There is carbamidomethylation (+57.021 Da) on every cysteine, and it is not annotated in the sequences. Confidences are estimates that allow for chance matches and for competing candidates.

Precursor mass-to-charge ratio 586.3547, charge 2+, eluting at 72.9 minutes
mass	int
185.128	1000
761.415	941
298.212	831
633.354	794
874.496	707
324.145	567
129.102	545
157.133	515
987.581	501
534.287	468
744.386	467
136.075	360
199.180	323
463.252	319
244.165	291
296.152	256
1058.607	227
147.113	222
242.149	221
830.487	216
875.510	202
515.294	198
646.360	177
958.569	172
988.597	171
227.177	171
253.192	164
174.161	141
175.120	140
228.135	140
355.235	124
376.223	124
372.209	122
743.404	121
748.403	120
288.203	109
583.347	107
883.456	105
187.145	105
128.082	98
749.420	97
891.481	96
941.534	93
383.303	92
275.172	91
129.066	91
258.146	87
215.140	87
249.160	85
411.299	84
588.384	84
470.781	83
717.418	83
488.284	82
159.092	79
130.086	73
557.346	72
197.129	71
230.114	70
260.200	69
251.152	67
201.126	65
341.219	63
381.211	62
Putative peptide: LALLQVASTQK
Chance of being right: 99%
Other possibilities: none
Modifications: none
Chemical formula: C52H94N14O16
Theoretical neutral mass: 1170.6972 Da
Backbone bonds with an ion: 10 of 10
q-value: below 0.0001
Stretches of unproven order: none
Assignments: b_2 = 185.128, y_7 = 761.415, b_3 = 298.212, y_6 = 633.354, y_8 = 874.496, y_1-H2O = 129.102, a_2 = 157.133, y_9 = 987.581, y_5 = 534.287, y_7-NH3 = 744.386, int LL-CO = 199.180, y_4 = 463.252, y_10 = 1058.607, y_1 = 147.113, int LQ = 242.149, int LL = 227.177, int QV = 228.135, int LLQ = 355.235, y_3 = 376.223, y_7-H2O(2+) = 372.209, y_7-H2O = 743.404, a_4 = 383.303, y_2 = 275.172, y_2-NH3 = 258.146, b_4 = 411.299, y_1-NH3 = 130.086, int TQ = 230.114, int LQV = 341.219, y_7(2+) = 381.211

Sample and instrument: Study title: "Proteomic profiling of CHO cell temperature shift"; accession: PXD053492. Species of origin: Cricetulus griseus. Sample conditions: strain: CHO-K1 (monoclonal antibody producing); material: cells; medium: SFM-II; treatment: temperature shift to 31 °C. Digestion was done with trypsin. Data were collected with HCD fragmentation on Orbitrap Eclipse.